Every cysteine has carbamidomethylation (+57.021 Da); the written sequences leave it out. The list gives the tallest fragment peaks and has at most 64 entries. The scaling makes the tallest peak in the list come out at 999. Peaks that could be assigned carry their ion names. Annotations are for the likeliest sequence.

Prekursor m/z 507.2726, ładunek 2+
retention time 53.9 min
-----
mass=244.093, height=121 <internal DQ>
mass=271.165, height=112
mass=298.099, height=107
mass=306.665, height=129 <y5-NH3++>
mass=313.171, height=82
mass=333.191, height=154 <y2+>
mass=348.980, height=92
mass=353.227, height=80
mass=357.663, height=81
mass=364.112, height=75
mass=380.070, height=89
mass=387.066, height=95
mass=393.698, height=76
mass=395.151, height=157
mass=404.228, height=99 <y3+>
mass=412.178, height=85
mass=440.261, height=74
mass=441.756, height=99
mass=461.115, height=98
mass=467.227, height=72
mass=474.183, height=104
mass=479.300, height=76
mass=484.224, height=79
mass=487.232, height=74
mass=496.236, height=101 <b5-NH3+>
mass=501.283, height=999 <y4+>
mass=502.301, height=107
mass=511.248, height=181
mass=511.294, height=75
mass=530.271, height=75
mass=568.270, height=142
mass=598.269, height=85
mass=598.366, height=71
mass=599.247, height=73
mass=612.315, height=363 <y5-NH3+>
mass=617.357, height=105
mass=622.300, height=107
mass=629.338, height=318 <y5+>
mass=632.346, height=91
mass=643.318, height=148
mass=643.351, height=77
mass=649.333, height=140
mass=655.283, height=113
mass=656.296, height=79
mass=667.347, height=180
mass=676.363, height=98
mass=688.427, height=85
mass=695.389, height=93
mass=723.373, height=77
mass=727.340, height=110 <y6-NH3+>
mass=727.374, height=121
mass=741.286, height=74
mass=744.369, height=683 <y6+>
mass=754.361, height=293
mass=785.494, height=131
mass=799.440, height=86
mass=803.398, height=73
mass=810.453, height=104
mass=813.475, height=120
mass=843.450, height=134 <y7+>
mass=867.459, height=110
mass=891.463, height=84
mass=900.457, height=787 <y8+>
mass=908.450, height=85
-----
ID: IGVDQPAWK, probability 0.99
Modified residues: none; Elemental formula: C47H72N12O13; Monoisotopic mass: 1012.5342 Da; Explained intensity: 43%; From protein: Carbamoyl phosphate synthase arginine-specific large chain, mitochondrial (arg4, O94313); Location: 754-762; Species: Schizosaccharomyces pombe; Neutral mass: 1012.531 Da; Residues the ladder does not order: W8-K9

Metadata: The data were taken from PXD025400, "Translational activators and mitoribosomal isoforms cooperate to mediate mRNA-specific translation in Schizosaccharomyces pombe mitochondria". The specimen is from Schizosaccharomyces pombe 927. Recorded for this sample: material: mitochondria; extract: anti-cMyc immunoprecipitate. Digestion protease: trypsin. The peptides were measured on timsTOF Pro.